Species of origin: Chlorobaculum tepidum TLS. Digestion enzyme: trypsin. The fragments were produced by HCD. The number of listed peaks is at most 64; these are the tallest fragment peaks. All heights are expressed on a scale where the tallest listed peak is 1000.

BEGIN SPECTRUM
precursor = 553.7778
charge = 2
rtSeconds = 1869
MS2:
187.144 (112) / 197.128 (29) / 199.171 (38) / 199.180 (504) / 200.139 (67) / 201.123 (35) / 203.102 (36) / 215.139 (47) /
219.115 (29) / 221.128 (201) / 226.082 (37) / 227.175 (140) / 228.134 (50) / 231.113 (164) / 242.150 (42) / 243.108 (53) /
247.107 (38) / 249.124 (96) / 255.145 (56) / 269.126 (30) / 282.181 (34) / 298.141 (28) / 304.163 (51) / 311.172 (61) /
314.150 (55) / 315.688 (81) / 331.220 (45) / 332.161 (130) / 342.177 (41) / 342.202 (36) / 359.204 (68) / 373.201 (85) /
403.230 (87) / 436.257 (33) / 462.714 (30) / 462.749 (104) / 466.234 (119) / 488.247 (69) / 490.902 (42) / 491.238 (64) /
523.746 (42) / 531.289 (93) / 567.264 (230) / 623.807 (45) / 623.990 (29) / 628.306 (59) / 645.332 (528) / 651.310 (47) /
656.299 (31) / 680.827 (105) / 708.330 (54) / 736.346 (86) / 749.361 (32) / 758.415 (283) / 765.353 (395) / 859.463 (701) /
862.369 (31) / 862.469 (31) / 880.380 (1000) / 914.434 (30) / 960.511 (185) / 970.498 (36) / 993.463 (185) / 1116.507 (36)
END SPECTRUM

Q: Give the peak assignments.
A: 199.180 (a2) | 227.175 (b2) | 255.145 (y2-NH3) | 342.177 (y3-NH3) | 342.202 (b3) | 359.204 (y3) | 488.247 (y4) | 651.310 (y5) | 708.330 (y6) | 765.353 (y7) | 862.369 (y8-H2O) | 880.380 (y8) | 914.434 (b9-H2O) | 993.463 (y9)

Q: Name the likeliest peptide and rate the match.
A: LLDGGYESPR (99%)
Further peaks fit a co-eluting peptide: FTTINQVER (2+), giving 249.124 (b2) | 304.163 (y2) | 403.230 (y3) | 531.289 (y4) | 645.332 (y5) | 758.415 (y6) | 859.463 (y7) | 960.511 (y8)